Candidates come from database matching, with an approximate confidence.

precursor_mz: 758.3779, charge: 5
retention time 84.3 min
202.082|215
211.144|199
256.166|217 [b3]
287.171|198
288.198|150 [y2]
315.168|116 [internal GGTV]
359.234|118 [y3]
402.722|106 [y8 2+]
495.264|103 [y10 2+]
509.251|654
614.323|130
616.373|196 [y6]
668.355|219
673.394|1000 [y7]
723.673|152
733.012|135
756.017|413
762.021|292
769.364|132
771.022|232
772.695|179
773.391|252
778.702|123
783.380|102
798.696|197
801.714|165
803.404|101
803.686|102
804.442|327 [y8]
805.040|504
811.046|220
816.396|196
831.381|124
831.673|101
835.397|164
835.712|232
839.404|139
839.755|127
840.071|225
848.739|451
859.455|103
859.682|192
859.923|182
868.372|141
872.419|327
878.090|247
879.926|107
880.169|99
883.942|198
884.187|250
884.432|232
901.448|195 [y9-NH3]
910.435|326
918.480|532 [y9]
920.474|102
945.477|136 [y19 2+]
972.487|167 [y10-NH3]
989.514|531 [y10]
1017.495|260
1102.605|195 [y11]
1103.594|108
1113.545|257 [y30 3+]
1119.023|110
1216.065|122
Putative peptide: AAIPPPVYEEQDR[+6.0201]PR[+6.0201]S[+79.9663]PTGPSNSFLANMGGTVAHK[+4.0251]
Estimated confidence: leaning

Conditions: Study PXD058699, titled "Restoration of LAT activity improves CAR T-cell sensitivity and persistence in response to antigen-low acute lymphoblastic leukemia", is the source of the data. Sample species: Homo sapiens. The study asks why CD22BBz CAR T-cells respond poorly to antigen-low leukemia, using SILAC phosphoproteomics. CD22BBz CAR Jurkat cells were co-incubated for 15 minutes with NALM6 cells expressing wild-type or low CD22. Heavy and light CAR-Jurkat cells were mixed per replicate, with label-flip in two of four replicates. The sample: strain: Jurkat (CD22BBz CAR clone) co-incubated with NALM6; material: cells; time: 15 min co-incubation; extract: phosphopeptides (TiO2 and Fe-NTA enrichment); fraction: high pH fraction 11. The peptides come from proteins digested with trypsin. Mass spectrometer: Q Exactive HF-X. Fragmentation method: HCD.